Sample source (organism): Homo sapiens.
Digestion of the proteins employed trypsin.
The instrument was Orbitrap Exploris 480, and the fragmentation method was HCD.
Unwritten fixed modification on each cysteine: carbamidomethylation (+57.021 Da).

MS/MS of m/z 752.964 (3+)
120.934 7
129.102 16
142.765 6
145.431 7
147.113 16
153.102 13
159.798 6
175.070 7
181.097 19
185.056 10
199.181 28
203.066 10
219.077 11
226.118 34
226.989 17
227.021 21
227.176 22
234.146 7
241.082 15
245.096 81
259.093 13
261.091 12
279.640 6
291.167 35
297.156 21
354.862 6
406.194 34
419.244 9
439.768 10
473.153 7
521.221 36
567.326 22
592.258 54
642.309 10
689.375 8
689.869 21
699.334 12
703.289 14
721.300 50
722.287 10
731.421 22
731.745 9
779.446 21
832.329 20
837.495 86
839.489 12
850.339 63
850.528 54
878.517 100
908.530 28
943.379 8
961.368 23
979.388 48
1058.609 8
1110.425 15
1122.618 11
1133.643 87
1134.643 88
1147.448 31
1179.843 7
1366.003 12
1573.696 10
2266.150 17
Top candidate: ILEGDNGMDSDMEEEADDGSK - very high, 99%
Bonds covered: 13 of 20
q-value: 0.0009
Protein: Caspase activity and apoptosis inhibitor 1 (CAAP1, Q9H8G2)
Organism: Homo sapiens
Measured neutral mass: 2255.870 Da
Order not shown by the fragments: E3-N6, M8-D11
Matched peaks:
- y1-H2O, 129.10
- y1, 147.11
- a2, 199.18
- b2, 227.18
- y2, 234.15
- y3, 291.17
- y4, 406.19
- y5, 521.22
- y6, 592.26
- b6, 642.31
- b7, 699.33
- y7-H2O, 703.29
- y7, 721.30
- y8-H2O, 832.33
- y8, 850.34
- y9-H2O, 961.37
- y9, 979.39
- y10, 1110.43
- b11, 1147.45